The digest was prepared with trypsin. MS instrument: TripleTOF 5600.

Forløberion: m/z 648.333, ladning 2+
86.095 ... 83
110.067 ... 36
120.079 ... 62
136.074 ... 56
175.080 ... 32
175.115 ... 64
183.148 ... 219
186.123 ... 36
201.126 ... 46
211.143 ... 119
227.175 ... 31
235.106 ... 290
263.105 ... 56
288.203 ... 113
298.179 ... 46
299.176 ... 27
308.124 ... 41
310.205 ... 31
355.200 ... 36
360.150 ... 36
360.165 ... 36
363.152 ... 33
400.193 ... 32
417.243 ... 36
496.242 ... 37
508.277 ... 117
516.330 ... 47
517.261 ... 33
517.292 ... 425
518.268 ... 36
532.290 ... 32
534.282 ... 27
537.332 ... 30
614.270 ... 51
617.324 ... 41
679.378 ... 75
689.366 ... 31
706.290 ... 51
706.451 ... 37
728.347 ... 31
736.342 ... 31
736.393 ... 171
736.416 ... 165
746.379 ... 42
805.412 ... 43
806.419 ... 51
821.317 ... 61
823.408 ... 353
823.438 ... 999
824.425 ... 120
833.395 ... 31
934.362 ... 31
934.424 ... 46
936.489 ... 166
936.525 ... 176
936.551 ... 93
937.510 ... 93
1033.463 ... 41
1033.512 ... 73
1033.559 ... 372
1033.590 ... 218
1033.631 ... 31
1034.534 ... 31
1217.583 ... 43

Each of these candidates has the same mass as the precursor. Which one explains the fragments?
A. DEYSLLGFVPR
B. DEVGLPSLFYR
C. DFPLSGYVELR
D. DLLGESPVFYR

Choice C, DFPLSGYVELR. How many b and y ions does each candidate match? 1 for A, 1 for B, 11 for C and 2 for D.

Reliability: 0.99
Explained peaks: imm(L/I) 86.095, imm(F) 120.079, imm(Y) 136.074, y_1 175.115, internal-PL-CO 183.148, internal-PL 211.143, a_2 235.106, b_2 263.105, y_2 288.203, internal-SGY 308.124, internal-PLSG 355.200, b_3 360.150, y_3 417.243, y_9-H2O++ 508.277, y_9++ 517.292, y_5 679.378, y_6 736.393, y_7-H2O 805.412, y_7-NH3 806.419, y_7 823.438, y_8 936.525, y_9 1033.559